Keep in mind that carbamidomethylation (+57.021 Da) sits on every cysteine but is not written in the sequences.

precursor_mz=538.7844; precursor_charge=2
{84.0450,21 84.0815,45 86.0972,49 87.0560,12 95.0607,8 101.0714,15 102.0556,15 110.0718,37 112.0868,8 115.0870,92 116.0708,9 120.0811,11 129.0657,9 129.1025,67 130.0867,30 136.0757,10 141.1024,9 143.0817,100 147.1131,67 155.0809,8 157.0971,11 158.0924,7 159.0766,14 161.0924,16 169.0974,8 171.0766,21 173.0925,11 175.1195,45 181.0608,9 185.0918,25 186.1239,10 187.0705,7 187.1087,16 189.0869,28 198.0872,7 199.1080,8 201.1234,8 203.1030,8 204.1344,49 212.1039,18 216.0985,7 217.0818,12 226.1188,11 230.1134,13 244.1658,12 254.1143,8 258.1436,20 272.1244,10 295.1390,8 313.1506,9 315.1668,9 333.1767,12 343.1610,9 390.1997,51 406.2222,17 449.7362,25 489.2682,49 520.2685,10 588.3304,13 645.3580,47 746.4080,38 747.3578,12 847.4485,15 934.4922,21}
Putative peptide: AASTTGVVGEGK (confidence 0.99)
Molecular formula: C44H77N13O18
Precursor error: +3.1 ppm
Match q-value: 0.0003
Organism: Caenorhabditis elegans
Precursor neutral mass: 1075.554 Da
Order not shown by the fragments: none
Annotation: 84.0450 imm(E-H2O); 84.0815 imm(K-NH3); 102.0556 imm(E); 115.0870 a2; 129.1025 y1-H2O; 130.0867 y1-NH3; 143.0817 b2; 147.1131 y1; 157.0971 internal-GV; 159.0766 internal-AS; 161.0924 internal-ST-CO; 171.0766 internal-ST-H2O; 185.0918 internal-TT-H2O; 186.1239 y2-H2O; 187.0705 internal-GE; 187.1087 y2-NH3; 189.0869 internal-ST; 203.1030 internal-TT; 204.1344 y2; 212.1039 b3-H2O; 230.1134 b3; 258.1436 internal-TGV; 313.1506 b4-H2O; 315.1668 y3-H2O; 333.1767 y3; 343.1610 internal-VGEG; 390.1997 y4; 489.2682 y5; 588.3304 y6; 645.3580 y7; 746.4080 y8; 847.4485 y9; 934.4922 y10

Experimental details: Species listed for the study: Caenorhabditis elegans and Homo sapiens. Protease for the digest: trypsin. Instrument = Q Exactive HF; fragmentation = HCD.